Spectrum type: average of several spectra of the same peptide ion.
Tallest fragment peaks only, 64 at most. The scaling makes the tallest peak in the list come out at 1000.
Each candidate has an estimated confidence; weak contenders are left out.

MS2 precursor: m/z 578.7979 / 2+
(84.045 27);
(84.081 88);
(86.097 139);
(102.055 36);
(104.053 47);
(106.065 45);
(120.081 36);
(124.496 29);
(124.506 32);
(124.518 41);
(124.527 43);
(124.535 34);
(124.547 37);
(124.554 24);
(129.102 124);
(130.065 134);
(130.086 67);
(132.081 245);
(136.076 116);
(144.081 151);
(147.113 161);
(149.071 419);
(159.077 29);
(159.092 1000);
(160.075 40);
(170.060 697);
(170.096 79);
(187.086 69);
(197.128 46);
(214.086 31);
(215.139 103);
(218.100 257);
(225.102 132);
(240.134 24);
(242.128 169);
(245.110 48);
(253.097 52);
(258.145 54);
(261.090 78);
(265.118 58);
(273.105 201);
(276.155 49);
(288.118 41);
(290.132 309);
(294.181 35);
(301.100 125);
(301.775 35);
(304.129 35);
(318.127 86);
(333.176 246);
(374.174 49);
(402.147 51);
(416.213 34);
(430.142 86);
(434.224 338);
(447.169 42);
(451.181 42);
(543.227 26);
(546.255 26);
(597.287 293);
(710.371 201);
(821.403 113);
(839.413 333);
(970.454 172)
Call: ELSSFIADFK (0.60)
Interpreted peaks:
84.05  imm. E-H2O
84.08  imm. K-NH3
86.10  imm. L/I
102.06  a1
120.08  imm. F
129.10  y1-H2O
130.09  y1-NH3
147.11  y1
215.14  a2
294.18  y2
546.26  b5-H2O

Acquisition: Sample species: Escherichia coli. The fragmentation method was HCD.